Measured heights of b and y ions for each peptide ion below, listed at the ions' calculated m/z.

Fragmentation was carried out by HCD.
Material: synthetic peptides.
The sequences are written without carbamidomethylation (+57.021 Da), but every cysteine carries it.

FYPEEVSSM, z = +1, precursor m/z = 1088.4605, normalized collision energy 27
237.090 2 y2
311.139 8 b2
324.122 3 y3
408.192 2 b3
423.191 2 y4
537.234 4 b4
552.233 5 y5
666.277 18 b5
765.345 26 b6
778.329 100 y7
852.377 6 b7
939.409 3 b8
941.392 4 y8

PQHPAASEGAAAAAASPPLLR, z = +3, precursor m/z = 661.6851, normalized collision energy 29
175.119 7 y1
226.119 9 b2
288.203 1 y2
298.200 19 y5(2+)
341.716 3 y6(2+)
363.178 11 b3
409.693 4 b8(2+)
438.204 31 b9(2+)
460.230 5 b4
473.723 64 b10(2+)
498.340 11 y4
509.241 100 b11(2+)
531.267 10 b5
544.760 96 b12(2+)
580.278 57 b13(2+)
595.393 88 y5
602.305 14 b6
615.797 24 b14(2+)
651.315 4 b15(2+)
682.425 78 y6
689.337 4 b7
694.831 2 b16(2+)
753.462 80 y7
818.379 7 b8
824.499 71 y8
875.401 9 b9
895.536 41 y9
946.438 17 b10
966.573 15 y10
1017.475 17 b11
1037.610 5 y11
1088.512 9 b12
1159.549 5 b13
1230.586 2 b14
1388.655 2 b16

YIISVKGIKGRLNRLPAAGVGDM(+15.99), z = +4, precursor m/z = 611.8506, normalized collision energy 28
166.053 39 y1
277.155 19 b2
281.080 11 y2
338.102 8 y3
390.239 2 b3
623.688 2 y18(3+)
627.391 1 b17(3+)
651.070 3 b18(3+)
656.711 2 y19(3+)
670.077 8 b19(3+)
685.721 12 y20(3+)
703.100 34 b20(3+)
722.107 34 b21(3+)
723.416 77 y21(3+)
760.450 100 b22(3+)
761.111 60 y22(3+)
761.456 18 b7
785.928 2 y15(2+)
870.981 2 y17(2+)
1004.613 3 b19(2+)

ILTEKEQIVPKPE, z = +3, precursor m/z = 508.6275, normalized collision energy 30
187.108 1 y3(2+)
227.175 24 b2
235.634 3 y4(2+)
245.113 100 y2
328.223 1 b3
373.208 6 y3
421.735 2 b7(2+)
457.266 1 b4
470.261 56 y4
534.308 13 y9(2+)
569.329 21 y5
576.337 2 b10(2+)
598.830 5 y10(2+)
649.354 61 y11(2+)
682.413 6 y6
705.896 25 y12(2+)
810.472 5 y7
842.462 9 b7
939.515 6 y8
955.546 4 b8
1054.614 2 b9
1067.609 3 y9

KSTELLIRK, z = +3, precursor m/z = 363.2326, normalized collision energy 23
147.113 12 y1
208.653 6 y3(2+)
265.195 16 y4(2+)
303.214 14 y2
317.182 3 b3
321.737 16 y5(2+)
386.258 4 y6(2+)
416.298 93 y3
436.782 16 y7(2+)
446.225 30 b4
471.293 17 b8(2+)
480.298 100 y8(2+)
529.382 64 y4
559.309 32 b5
642.466 16 y5
672.393 4 b6
771.509 10 y6